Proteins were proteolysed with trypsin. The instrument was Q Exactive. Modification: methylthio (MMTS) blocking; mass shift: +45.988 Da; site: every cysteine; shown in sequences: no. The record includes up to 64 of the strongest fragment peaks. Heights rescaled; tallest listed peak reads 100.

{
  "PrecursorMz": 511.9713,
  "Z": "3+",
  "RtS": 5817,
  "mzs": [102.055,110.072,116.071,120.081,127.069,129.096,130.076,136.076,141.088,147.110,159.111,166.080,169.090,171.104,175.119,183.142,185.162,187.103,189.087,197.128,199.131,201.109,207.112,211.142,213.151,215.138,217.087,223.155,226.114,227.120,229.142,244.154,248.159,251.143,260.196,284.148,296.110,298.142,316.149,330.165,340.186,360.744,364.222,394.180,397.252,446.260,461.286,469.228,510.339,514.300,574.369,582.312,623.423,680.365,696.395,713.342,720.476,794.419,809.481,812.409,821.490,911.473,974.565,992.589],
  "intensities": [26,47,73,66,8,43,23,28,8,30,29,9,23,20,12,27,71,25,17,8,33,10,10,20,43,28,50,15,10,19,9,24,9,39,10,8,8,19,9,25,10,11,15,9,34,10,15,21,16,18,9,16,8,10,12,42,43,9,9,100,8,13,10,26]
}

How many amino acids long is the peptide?
14 residues.

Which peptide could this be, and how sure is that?
1. VSELIGNTPIIHLK (prob. 0.99)

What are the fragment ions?
imm. H 110.072, y6+ 720.476, y3+ 397.252, y3++ 199.131, y1+ 147.110, a2+ 159.111, imm. E 102.055, y9+ 992.589, internal SEL 330.165, b3-H2O+ 298.142, y4+ 510.339, internal PIIH 461.286, b9+ 911.473, y6++ 360.744, y9-H2O+ 974.565, y2+ 260.196, b3+ 316.149, internal PIIHL 574.369, y5+ 623.423

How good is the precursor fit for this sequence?
Theory gives m/z 511.9715; the error is then -0.4 ppm.